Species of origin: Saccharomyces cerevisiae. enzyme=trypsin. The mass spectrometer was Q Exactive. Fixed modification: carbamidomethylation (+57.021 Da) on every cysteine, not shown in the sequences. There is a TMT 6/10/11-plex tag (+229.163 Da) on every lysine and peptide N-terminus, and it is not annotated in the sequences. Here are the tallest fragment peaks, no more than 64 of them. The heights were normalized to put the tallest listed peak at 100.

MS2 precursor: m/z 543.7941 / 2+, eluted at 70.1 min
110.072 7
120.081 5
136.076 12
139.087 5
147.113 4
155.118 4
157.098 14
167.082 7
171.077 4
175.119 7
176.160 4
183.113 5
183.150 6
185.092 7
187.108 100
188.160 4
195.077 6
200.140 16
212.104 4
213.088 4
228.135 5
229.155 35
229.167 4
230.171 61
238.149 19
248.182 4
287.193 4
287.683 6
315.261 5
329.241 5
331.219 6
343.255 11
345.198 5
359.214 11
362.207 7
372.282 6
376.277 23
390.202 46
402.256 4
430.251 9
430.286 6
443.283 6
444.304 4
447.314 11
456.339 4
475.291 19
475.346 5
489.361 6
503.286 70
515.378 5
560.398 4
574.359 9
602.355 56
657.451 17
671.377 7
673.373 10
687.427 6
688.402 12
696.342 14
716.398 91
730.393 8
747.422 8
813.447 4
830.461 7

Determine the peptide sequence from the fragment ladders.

Given a precursor m/z of 543.7941 and a charge of 2+, the neutral mass equals 1085.574 Da.

Beginning at a proton (1.007), read the b ions from the N-terminus:
b1 390.202: +389.195 = C(+57.02) with the terminal +229.16
b2 503.286: +113.084 = L/I
b3 602.355: +99.069 = V
b4 716.398: +114.043 = N
b5 813.447: +97.049 = P
The last b ion falls 255.12 short of MH+ minus water, which corresponds to a gap of unknown composition

Result: CLVNP<gap 255.12>, incomplete where a mass is shown. Leu and Ile weigh the same, so both are written L.

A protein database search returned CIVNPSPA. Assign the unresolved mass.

SPA accounts for the 255.12 gap (calc. 255.122).
Calculated mass 1085.574 Da; observed 1085.574 Da.

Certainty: high, 95%
Fragment annotation: 187.108 y2+, 390.202 b1+, 503.286 b2+, 602.355 b3+, 716.398 b4+, 813.447 b5+, 362.207 a1+, 475.291 a2+, 574.359 a3+, 688.402 a4+, 157.098 internal-PS-CO, 167.082 internal-PS-H2O, 185.092 internal-PS, 212.104 internal-NP, 230.171 tag ion